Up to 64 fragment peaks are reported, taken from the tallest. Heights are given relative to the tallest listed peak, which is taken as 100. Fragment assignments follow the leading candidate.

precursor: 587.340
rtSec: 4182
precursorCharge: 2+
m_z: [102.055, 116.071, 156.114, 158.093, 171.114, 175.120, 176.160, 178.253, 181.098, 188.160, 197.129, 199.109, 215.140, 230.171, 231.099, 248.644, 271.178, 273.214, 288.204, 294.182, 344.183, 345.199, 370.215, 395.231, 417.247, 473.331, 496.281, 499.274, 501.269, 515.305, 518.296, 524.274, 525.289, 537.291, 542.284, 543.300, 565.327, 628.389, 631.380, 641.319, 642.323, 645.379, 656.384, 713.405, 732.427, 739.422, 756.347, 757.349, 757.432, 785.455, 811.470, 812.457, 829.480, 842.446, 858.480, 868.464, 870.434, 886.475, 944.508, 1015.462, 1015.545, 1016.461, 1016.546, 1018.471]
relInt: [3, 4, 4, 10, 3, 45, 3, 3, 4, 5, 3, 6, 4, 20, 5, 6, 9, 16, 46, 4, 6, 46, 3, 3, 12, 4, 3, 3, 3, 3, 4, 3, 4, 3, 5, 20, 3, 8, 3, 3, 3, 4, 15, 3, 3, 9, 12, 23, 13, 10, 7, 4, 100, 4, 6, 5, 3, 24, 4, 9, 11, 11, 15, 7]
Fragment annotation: 829.48 y7 | 288.20 y2 | 345.20 b1 | 175.12 y1 | 886.48 b6 | 543.30 b3 | 230.17 tag ion | 656.38 b4 | 757.43 b5 | 417.25 y3 | 158.09 y1-NH3 | 739.42 b5-H2O | 271.18 y2-NH3 | 628.39 a4 | 811.47 y7-H2O | 858.48 a6 | 199.11 int(PT) | 344.18 int(ITE) | 868.46 b6-H2O | 542.28 int(PTITE) | 231.10 int(TE) | 181.10 int(PT-H2O) | 525.29 b3-H2O | 518.30 y4 | 215.14 int(TI) | 812.46 y7-NH3 | 515.31 a3 | 732.43 y6 | 631.38 y5 | 197.13 int(TI-H2O) | 102.06 Imm-E | 171.11 int(PT-CO) | 501.27 y4-NH3
Best candidate: (+229.16)-DPTITEIR
Estimated probability: 0.99
PTMs: a TMT 6/10/11-plex tag on the N-terminus
Chemical formula: C48[13C]4H89N12[15N]O17
Monoisotopic mass: 1172.6604 Da
Matched intensity: 70%
Protein's organism: Desulfitobacterium hafniense
Precursor neutral mass: 1172.665 Da
Residues the ladder does not order: none

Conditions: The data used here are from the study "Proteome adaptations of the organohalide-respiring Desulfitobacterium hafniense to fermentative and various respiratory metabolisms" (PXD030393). This one is from Desulfitobacterium hafniense DCB-2. Sample conditions: strain: DCB-2; material: cells; extract: OFF-Gel peptide fraction; fraction: 01. Enzymatic digestion was performed using trypsin. Spectra from Orbitrap Fusion Lumos, fragmentation method HCD.